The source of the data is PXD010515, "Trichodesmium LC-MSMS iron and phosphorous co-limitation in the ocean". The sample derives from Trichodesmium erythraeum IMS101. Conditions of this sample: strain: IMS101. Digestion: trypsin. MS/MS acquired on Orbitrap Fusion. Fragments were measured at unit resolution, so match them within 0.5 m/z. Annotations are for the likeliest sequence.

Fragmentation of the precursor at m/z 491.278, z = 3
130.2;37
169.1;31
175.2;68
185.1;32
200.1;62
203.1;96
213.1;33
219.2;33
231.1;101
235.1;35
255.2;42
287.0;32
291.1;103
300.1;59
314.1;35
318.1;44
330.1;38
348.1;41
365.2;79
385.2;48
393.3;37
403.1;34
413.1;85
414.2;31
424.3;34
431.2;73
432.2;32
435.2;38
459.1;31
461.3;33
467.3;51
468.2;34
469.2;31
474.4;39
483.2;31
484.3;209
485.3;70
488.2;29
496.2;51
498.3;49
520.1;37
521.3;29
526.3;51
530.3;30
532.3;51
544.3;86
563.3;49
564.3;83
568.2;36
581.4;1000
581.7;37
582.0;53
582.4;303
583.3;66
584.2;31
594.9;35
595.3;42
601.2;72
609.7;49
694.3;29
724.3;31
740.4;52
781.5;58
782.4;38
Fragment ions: 175.2 [y1 +R]; 484.3 [y4 +PLV]; 581.4 [y5 +P]; 291.1 [y5^2]; 781.5 [y7 +SL]; 231.1 [b2 +TE]; 318.1 [b3 +S]; 431.2 [b4 +I]; 544.3 [b5 +L]; 564.3 [y5-17]; 213.1 [b2-18]; 300.1 [b3-18]; 413.1 [b4-18]; 526.3 [b5-18]; 203.1 [a2]; 414.2 [b4-18 13C]; 485.3 [y4 13C]
Candidates:
* TESILM[Oxidation]SLPPLVR - 0.99
PTMs: oxidation on M6 | Formula: C65H114N16O20S | Share of listed intensity explained: 51% | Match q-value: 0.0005 | Species: Trichodesmium erythraeum | Neutral mass: 1470.812 Da